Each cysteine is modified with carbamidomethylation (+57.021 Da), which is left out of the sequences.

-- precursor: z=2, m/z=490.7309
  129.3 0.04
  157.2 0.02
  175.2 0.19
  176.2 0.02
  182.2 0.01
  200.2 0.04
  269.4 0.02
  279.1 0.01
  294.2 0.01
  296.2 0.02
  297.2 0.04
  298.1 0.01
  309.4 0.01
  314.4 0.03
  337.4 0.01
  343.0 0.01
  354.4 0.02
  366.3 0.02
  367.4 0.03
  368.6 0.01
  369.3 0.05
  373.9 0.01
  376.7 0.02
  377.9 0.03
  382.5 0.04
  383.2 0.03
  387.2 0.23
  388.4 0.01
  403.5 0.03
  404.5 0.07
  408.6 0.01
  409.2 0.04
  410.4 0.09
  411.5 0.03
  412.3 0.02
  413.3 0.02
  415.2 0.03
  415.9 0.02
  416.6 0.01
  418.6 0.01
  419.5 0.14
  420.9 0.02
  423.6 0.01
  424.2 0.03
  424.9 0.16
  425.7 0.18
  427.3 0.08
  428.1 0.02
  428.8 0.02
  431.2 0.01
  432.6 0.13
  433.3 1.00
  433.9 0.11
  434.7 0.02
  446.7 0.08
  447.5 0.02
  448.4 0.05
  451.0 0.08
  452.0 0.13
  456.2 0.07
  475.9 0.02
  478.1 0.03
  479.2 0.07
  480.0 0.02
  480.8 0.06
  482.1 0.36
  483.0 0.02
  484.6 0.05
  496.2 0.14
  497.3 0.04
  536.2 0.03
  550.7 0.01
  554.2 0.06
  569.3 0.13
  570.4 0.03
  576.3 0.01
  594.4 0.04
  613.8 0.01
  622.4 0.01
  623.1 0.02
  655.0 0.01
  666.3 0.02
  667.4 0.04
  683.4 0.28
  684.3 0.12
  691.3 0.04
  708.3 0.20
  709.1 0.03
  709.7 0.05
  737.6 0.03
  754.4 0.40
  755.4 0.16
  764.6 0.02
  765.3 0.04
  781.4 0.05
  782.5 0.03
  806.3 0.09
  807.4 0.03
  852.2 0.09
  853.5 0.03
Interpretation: KANLS(+79.97)PDR
P(correct): 99%
Other possibilities: none found
Modifications: phosphorylation on S5; Elemental formula: C37H66N13O16P; Mass error: -1.6 ppm; Matched intensity: 48%; Bonds covered: 7 of 7; From protein: Zinc finger CCCH domain-containing protein 18 (Zc3h18, Q0P678); Location: 843-850; Organism: Mus musculus; Precursor neutral mass: 979.447 Da
Matched peaks: y1 (175.2), y3 (387.2), y4 (554.2), y5 (667.4), y6 (781.4), y7 (852.2), b2 (200.2), b3 (314.4), b4 (427.3), b5 (594.4), b6 (691.3), b7 (806.3), y4-H3PO4 (456.2), y4-H2O (536.2), y5-H3PO4 (569.3), y6-H3PO4 (683.4), y7-H3PO4 (754.4), b4-H2O (409.2), b4-NH3 (410.4), b5-H3PO4 (496.2), b7-H3PO4 (708.3), prec-H2O++ (482.1), y3 13C (388.4), b4-NH3 13C (411.5), b4 13C (428.1), b5-H3PO4 13C (497.3), y5-H3PO4 13C (570.4), y6-H3PO4 13C (684.3), y7-H3PO4 13C (755.4), y6 13C (782.5), b7 13C (807.4)

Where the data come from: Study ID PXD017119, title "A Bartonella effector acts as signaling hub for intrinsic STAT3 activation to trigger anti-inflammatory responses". The sample was taken from Mus musculus. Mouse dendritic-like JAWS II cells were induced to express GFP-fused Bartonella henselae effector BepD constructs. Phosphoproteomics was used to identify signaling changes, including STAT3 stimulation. Recorded for this sample: strain: JAWS II; extract: TiO2 phosphopeptide enrichment. Source instrument: LTQ Orbitrap Elite. Expect fragment mass errors of up to 0.5 m/z.